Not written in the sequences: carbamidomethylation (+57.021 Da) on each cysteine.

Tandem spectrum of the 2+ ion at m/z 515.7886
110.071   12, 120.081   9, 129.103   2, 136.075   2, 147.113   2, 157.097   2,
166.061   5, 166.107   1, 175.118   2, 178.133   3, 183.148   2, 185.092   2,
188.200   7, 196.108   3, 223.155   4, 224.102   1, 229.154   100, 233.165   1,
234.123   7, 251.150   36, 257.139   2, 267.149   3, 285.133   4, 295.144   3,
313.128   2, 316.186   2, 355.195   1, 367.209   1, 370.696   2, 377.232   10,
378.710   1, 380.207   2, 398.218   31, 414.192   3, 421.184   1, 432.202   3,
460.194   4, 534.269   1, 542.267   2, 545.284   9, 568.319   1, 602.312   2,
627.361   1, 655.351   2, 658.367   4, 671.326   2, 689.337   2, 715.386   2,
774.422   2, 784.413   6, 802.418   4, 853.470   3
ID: LHFFIGSPL
How sure: very strong, 99%
Modifications: none | Elemental formula: C52H75N11O11 | Calculated monoisotopic mass: 1029.5648 Da | Matched intensity: 75% | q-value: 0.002 | Observed mass: 1029.563 Da | Residues the ladder does not order: L1-H2, P8-L9
Assignments: y2 (229.154) | y3 (316.186) | b2 (251.150) | b3 (398.218) | b4 (545.284) | b5 (658.367) | b6 (715.386) | b7 (802.418) | y4-H2O (355.195) | b3-H2O (380.207) | b7-H2O (784.413) | a2 (223.155) | a7 (774.422) | internal SP-CO (157.097) | internal SP (185.092) | internal HF-CO (257.139) | internal FF-CO (267.149) | internal HF (285.133) | internal FF (295.144) | internal HFF (432.202) | immonium H (110.071) | immonium F (120.081)

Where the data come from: Digestion enzyme: trypsin. The experiment used Q Exactive as its mass spectrometer. Multiply charged fragments may be listed at their singly charged m/z, since the data were charge-deconvoluted.